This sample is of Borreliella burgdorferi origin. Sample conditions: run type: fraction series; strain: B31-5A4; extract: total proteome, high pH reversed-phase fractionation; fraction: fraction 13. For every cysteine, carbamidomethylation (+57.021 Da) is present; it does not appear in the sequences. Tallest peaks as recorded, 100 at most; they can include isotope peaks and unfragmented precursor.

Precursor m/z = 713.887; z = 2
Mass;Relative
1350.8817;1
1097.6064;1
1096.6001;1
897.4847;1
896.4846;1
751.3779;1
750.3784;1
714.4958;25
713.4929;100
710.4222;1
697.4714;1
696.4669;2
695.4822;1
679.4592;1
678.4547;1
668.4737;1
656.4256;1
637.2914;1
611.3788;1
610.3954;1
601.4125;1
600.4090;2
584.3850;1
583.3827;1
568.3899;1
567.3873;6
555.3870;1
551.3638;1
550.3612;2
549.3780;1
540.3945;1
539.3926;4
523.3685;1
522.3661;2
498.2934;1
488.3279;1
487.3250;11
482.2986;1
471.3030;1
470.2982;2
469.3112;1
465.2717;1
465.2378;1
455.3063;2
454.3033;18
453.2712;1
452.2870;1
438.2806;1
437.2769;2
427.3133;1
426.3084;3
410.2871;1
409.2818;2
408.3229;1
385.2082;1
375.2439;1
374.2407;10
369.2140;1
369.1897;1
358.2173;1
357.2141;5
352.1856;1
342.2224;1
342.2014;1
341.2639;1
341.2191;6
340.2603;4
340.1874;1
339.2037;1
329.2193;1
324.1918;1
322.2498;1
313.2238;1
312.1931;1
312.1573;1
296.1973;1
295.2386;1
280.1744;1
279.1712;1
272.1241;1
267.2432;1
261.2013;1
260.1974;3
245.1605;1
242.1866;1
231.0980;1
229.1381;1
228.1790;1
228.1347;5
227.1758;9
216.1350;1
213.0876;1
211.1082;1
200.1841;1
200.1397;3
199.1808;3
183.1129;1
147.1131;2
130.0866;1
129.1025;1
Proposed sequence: NILILKNKY[+79.9663]N[+0.9840]L
Confidence: 0.50
Other candidates: NILILKN[+0.9840]KY[+79.9663]NL (prob. 0.25); NILILKNKY[+79.9663]NL selected as M+1 (prob. 0.20)
Identified fragments (first sequence):
  200.1397 a2
  211.1082 b2-NH3
  228.1347 b2
  229.1381 b2 isotope
  313.2238 a3
  324.1918 b3-NH3
  340.2603 int ILI
  341.2191 b3
  341.2639 int ILI isotope
  342.2224 b3 isotope
  426.3084 a4
  427.3133 a4 isotope
  437.2769 b4-NH3
  438.2806 b4-NH3 isotope
  454.3033 b4
  455.3063 b4 isotope
  469.3112 b8++
  539.3926 a5
  540.3945 a5 isotope
  549.3780 b5-H2O
  550.3612 b5-NH3
  551.3638 b5-NH3 isotope
  567.3873 b5
  568.3899 b5 isotope
  678.4547 b6-NH3
  679.4592 b6-NH3 isotope
  695.4822 b6